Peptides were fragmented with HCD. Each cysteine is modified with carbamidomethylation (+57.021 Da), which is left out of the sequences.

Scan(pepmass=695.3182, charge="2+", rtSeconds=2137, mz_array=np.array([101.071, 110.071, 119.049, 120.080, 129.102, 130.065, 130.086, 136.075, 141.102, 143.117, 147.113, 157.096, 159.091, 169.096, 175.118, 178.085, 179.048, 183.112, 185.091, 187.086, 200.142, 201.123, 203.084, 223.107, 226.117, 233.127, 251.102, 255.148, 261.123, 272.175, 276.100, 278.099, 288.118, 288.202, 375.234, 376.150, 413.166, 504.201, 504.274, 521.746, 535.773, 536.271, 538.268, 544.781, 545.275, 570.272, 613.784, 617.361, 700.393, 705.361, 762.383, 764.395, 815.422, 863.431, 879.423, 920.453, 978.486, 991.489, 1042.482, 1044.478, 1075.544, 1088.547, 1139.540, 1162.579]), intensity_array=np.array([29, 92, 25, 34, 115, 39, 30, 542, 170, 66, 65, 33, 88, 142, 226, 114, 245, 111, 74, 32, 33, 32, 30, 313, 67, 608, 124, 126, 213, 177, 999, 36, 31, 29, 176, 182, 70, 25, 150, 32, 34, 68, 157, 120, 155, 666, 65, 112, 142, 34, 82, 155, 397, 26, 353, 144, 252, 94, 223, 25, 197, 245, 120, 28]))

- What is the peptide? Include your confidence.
  YSPYDM(+15.99)LESIR (99%)

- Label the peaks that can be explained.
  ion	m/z
immonium Y	136.075
y1	175.118
a2	223.107
b2	251.102
y2	288.202
y3	375.234
int. PYD	376.150
y4	504.274
y8^2	521.746
y9^2	570.272
y10^2	613.784
y5	617.361
y6-CH4SO	700.393
y6	764.395
y7-CH4SO	815.422
y7	879.423
y8-CH4SO	978.486
y8	1042.482
y9-CH4SO	1075.544
y9	1139.540

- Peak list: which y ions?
  y1, y2, y3, y4, y5, y6, y7, y8, y9 and y10.